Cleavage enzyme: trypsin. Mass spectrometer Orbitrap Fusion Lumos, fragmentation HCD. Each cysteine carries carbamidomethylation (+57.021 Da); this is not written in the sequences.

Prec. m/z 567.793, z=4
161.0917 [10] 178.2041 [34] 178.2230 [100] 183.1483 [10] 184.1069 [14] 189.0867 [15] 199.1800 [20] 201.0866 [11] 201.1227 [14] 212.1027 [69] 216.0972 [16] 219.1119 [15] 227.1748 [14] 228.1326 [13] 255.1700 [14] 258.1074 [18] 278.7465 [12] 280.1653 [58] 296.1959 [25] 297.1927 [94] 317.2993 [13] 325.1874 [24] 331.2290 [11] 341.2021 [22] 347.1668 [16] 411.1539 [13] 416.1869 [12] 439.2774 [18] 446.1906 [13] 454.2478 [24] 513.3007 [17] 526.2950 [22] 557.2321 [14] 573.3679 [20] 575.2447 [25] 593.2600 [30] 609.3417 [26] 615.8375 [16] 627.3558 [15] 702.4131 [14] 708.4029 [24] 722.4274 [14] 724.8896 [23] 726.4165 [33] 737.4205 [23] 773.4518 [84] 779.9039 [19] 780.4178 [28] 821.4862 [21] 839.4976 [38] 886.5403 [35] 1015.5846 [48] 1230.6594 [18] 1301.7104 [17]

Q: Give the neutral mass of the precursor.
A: A neutral mass of 2267.143 Da follows from (m/z − 1.00728) × 4.

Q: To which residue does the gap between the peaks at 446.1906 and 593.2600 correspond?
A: The gap amounts to 147.0694; the matching residue is phenylalanine (F) at residue mass 147.0684.

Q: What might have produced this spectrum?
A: STGEAFVQFASQEIAEK[GG]ALK
Match probability: 99%

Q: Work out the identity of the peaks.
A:
* 161.09 = a2
* 189.09 = b2
* 258.11 = int(GEA)
* 331.23 = y3
* 446.19 = b5
* 573.37 = y4
* 575.24 = b6-H2O
* 593.26 = b6
* 615.84 = y10++
* 702.41 = y5
* 724.89 = y12++
* 773.45 = y6
* 779.90 = y13-H2O++
* 780.42 = y13-NH3++
* 886.54 = y7
* 1015.58 = y8
* 1230.66 = y10
* 1301.71 = y11

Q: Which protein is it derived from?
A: Heterogeneous nuclear ribonucleoprotein H (HNRNPH1, P31943), residues 151 to 170 (other genes whose proteins hold it: 1).

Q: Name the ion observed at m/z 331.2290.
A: The peak at m/z 331.2290 is the ion y3, which here means the last 3 residues (ALK), charge 1+.

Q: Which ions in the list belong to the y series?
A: y3, y4, y5, y6, y7, y8, y10, y11 and y12.

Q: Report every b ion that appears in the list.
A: b2, b5 and b6.